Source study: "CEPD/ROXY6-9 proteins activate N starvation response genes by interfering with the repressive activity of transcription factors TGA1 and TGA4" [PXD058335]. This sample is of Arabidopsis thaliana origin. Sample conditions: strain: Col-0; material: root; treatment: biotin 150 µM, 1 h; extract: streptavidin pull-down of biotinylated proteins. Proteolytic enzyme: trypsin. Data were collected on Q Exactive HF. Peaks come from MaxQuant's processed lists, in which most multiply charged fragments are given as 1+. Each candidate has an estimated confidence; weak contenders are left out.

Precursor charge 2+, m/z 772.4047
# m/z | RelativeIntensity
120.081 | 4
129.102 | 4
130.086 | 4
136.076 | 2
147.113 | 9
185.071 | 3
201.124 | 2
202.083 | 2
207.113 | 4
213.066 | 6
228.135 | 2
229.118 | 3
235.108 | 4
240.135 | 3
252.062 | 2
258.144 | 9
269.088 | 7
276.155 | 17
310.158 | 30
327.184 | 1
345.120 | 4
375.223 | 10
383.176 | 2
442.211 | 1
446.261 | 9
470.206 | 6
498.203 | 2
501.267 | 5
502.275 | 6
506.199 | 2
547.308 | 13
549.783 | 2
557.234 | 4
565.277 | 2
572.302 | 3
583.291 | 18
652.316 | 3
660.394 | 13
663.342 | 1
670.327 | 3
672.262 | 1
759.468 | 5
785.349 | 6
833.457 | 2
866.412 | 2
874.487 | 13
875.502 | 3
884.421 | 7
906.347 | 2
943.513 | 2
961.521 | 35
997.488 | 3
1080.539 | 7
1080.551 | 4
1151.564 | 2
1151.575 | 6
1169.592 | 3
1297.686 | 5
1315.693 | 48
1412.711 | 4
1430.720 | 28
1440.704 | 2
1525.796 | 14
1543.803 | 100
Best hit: IDK(bio)SDVLTAVEK (highly likely)
Formula: C67H114N16O23S
Calculated monoisotopic mass: 1542.7963 Da
Mass error: -1.0 ppm
Intensity explained: 76%
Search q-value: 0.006
Fragment annotation:
129.102 → y1-H2O
130.086 → y1-NH3
147.113 → y1
201.124 → a2
229.118 → b2
258.144 → y2-H2O
276.155 → y2
375.223 → y3
442.211 → int. K(bio)S
446.261 → y4
470.206 → int. DK(bio)
547.308 → y5
549.783 → b8²⁺
565.277 → b3-H2O
583.291 → b3
652.316 → b4-H2O
660.394 → y6
670.327 → b4
672.262 → int. DK(bio)SD
759.468 → y7
785.349 → b5
866.412 → b6-H2O
874.487 → y8
884.421 → b6
943.513 → y9-H2O
961.521 → y9
1080.539 → b8-H2O
1151.575 → b9-H2O
1169.592 → b9
1297.686 → y10-H2O
1315.693 → y10
1412.711 → y11-H2O
1430.720 → y11
1543.803 → parent